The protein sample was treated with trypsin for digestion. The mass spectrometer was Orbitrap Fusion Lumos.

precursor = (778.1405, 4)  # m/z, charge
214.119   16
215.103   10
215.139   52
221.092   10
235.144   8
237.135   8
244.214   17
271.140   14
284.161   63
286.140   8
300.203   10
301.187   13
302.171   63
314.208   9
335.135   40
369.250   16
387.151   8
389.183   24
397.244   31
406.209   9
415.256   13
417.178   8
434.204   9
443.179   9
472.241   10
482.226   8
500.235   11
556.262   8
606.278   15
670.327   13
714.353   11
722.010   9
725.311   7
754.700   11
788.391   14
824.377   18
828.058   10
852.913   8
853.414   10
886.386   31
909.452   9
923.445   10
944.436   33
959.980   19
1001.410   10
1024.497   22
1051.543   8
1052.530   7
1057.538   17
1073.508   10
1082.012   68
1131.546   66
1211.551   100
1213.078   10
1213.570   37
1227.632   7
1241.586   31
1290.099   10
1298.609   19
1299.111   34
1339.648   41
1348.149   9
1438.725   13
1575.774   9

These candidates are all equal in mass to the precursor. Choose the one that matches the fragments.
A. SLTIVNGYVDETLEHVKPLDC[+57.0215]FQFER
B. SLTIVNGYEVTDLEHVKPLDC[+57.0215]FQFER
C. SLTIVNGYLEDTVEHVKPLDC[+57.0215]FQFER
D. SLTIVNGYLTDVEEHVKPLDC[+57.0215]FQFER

Answer A: SLTIVNGYVDETLEHVKPLDC[+57.0215]FQFER. Count the b and y ions that match: 23 for A, 20 for B, 19 for C and 20 for D.

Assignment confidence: 99%
Identified fragments: 886.386 y6; 1001.410 y7; 1211.551 y9; 606.278 y9^2; 1339.648 y10; 670.327 y10^2; 1438.725 y11; 1575.774 y12; 788.391 y12^2; 852.913 y13^2; 909.452 y14^2; 959.980 y15^2; 1024.497 y16^2; 1082.012 y17^2; 1131.546 y18^2; 754.700 y18^3; 1213.078 y19^2; 1241.586 y20^2; 828.058 y20^3; 1298.609 y21^2; 1348.149 y22^2; 302.171 b3; 415.256 b4; 434.204 y3-NH3; 1073.508 y17-NH3^2; 1290.099 y21-NH3^2; 284.161 b3-H2O; 397.244 b4-H2O; 214.119 VN internal; 215.139 LT internal; 221.092 GY internal; 237.135 HV internal; 271.140 VNG internal; 314.208 TIV internal; 335.135 NGY internal; 853.414 y13^2 M+1; 1299.111 y21^2 M+1
Probable co-eluting peptide: DVDGLIAEYVDYGK (2+, m/z 778.88): 215.103 b2; 387.151 b4; 482.226 y4; 500.235 b5; 944.436 y8; 1227.632 y11